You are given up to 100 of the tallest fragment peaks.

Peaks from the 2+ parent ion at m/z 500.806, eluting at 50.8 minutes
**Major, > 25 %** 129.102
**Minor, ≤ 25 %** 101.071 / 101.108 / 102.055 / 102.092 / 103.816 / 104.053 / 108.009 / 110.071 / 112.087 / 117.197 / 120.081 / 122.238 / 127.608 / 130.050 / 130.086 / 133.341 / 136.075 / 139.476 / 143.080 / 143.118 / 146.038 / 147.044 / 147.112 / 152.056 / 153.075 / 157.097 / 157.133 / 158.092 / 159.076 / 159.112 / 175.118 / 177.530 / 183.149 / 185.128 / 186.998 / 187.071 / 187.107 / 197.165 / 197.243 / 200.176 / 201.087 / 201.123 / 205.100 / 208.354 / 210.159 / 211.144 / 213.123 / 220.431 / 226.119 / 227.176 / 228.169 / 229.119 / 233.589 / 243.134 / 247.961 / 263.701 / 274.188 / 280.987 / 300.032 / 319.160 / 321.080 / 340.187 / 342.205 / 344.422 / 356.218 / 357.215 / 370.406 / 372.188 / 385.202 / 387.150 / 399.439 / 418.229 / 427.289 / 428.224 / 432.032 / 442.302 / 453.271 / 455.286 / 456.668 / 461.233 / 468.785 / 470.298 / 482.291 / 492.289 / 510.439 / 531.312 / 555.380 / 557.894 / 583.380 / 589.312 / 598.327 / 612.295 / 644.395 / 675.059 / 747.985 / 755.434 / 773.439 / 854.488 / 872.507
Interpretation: KVEIIVGDK, probability 0.99
Elemental formula: C45H81N11O14
Matched intensity: 51%
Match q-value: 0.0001
Protein: CDP-diacylglycerol--serine O-phosphatidyltransferase PssA (pssA, P23830)
Position in protein: 293-301
Residues the ladder does not order: G7-D8
Fragment ions: a1 (101.11); immonium E (102.06); y1-H2O (129.10); y1-NH3 (130.09); y1 (147.11); a2 (200.18); b2-H2O (210.16); b2-NH3 (211.14); b2 (228.17); y3 (319.16); b3-NH3 (340.19); int(EII) (356.22); b3 (357.22); y4 (418.23); a4 (442.30); b4-NH3 (453.27); int(VEII) (455.29); b4 (470.30); precursor-NH3^2 (492.29); y5 (531.31); b5 (583.38); y6 (644.40); y7-H2O (755.43); y7 (773.44); b8 (854.49); y8 (872.51)

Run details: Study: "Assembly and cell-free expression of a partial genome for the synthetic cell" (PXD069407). A multicistronic plasmid carrying several genes relevant to a synthetic cell, forming a partial minimal genome, was expressed in the recombinant PURE cell-free system. The sample: material: cell-free expression reaction (PURE system); time: 16 h at 37 °C; extract: tryptic digest. Proteins were proteolysed with trypsin. Instrument for these spectra: Q Exactive.